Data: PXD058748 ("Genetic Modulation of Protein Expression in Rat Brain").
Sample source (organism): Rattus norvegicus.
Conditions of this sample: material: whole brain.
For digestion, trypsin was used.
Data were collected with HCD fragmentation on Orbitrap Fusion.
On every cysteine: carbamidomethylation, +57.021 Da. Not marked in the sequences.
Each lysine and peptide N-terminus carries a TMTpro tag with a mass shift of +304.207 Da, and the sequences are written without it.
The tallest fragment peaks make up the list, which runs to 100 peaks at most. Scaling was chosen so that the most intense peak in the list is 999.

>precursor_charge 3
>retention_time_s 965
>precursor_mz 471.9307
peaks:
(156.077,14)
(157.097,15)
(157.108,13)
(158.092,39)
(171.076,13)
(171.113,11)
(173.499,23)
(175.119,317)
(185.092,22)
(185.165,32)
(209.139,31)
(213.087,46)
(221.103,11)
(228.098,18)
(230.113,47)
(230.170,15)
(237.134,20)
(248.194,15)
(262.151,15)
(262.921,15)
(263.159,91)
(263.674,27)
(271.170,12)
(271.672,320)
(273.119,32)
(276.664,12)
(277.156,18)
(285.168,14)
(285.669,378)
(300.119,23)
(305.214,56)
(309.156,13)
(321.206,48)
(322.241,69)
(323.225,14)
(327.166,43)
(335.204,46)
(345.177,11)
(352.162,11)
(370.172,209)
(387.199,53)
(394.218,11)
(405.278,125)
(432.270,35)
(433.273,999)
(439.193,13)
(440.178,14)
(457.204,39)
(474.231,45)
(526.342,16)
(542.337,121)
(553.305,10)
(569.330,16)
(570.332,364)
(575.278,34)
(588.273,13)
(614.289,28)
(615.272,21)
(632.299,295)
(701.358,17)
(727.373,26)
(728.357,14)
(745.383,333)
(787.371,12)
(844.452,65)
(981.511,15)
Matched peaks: y1 = 175.119; y3 = 387.199; y4 = 474.231; y5 = 575.278; y6 = 632.299; y7 = 745.383; y8 = 844.452; y9 = 981.511; b1 = 433.273; b2 = 570.332; b2 2+ = 285.669; b3 2+ = 335.204; y1-H2O = 157.108; y1-NH3 = 158.092; y2-NH3 = 273.119; y3-NH3 = 370.172; y4-NH3 = 457.204; y6-H2O = 614.289; y6-NH3 = 615.272; y7-H2O = 727.373; y7-NH3 = 728.357; b2-NH3 = 553.305; b2-H2O 2+ = 276.664; b2-NH3 2+ = 277.156; a1 = 405.278; a2 = 542.337; internal SP-CO = 157.097; internal LG = 171.113; internal SP = 185.092; internal HV-CO = 209.139; internal PD = 213.087; internal HV = 237.134; internal SPD = 300.119; intact tag = 305.214
Proposed peptide: QHVLGTSPDR
P(correct): 99%
Modified residues: only the fixed ones | Formula: C54[13C]7H101N17[15N]2O19 | Theoretical neutral mass: 1412.7697 Da | Mass error: +0.4 ppm | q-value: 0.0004 | Stretches of unproven order: P8-D9